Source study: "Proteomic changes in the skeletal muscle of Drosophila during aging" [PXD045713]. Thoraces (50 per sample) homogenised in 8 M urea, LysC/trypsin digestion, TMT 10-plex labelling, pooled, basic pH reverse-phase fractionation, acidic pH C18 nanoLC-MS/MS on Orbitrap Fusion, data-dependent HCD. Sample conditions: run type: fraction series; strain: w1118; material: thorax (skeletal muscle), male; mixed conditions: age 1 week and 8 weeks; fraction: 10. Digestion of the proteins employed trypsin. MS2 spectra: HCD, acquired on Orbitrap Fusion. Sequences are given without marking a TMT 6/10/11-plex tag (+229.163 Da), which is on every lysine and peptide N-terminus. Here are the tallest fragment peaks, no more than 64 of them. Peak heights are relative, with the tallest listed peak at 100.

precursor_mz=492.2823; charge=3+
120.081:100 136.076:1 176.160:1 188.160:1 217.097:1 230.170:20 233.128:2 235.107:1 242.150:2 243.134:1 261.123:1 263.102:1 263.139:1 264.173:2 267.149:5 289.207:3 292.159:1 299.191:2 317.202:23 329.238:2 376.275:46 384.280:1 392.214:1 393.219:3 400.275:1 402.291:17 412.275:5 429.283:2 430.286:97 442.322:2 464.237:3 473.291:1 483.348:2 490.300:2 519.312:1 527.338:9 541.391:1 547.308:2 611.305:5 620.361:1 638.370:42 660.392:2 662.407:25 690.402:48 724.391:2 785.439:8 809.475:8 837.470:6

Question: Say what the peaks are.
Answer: 120.081 = Imm-F; 136.076 = Imm-Y; 230.170 = intact tag; 233.128 = internal-PY-CO; 235.107 = internal-FD-CO; 261.123 = internal-PY; 263.102 = internal-FD; 289.207 = a1; 317.202 = b1; 376.275 = y1; 393.219 = y4^2; 402.291 = a2; 412.275 = b2-H2O; 430.286 = b2; 473.291 = y2-H2O; 527.338 = b3; 620.361 = y3-H2O; 638.370 = y3; 662.407 = a4; 690.402 = b4; 785.439 = y4; 809.475 = a5; 837.470 = b5

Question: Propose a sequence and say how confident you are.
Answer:
1) SIPYFFDK - 99%

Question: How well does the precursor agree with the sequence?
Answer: From the calculated m/z, 492.2831, an error of -1.5 ppm follows.